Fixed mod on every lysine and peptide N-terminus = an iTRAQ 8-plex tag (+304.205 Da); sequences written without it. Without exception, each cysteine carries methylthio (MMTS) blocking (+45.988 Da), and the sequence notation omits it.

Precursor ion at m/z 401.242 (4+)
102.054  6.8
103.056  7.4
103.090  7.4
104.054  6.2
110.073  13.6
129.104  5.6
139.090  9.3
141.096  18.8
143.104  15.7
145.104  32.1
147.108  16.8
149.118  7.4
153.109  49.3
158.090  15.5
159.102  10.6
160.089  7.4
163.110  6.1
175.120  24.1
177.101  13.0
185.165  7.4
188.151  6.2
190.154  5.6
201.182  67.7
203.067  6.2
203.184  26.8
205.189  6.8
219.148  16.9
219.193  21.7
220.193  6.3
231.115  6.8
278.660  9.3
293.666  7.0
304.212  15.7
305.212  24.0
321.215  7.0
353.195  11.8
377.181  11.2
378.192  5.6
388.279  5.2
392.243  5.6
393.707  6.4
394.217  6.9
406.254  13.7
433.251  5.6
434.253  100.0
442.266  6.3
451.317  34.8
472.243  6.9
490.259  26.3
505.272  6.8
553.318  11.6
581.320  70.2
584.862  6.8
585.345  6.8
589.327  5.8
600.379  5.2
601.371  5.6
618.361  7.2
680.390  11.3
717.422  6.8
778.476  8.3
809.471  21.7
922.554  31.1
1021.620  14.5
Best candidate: EFVISDRK
Chance of being right: 99%
Mods: only the fixed ones; Formula: C58[13C]14H120N18[15N]2O20; Theoretical neutral mass: 1600.9398 Da; Matched intensity: 36%; Bonds covered: 6 of 7; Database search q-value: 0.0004; Taxon: Homo sapiens; Measured neutral mass: 1600.939 Da; Order taken from the database: S5-D6
What each peak is: {"b1": 434.25, "b2": 581.32, "y1": 451.32, "y5": 922.55, "whole tag": 305.21, "y4": 809.47, "y2 2+": 304.21, "y6": 1021.62, "a1": 406.25, "a2": 553.32, "b3": 680.39, "immonium E": 102.05}

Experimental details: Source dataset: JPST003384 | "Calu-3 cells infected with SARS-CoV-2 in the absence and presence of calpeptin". The sample was sourced from Homo sapiens. The study examines how the proteome of the human lung adenocarcinoma cell line Calu-3 changes on SARS-CoV-2 infection. Infection was done with and without calpeptin, a cysteine protease inhibitor that acts on the viral protease Mpro and on host cathepsin L and calpain. Each sample was fractionated, apparently by cation exchange, and the fractions were analysed by LC-MS/MS. Sample conditions: strain: Calu-3; material: cells. The protease used was trypsin. Acquired on TripleTOF 5600.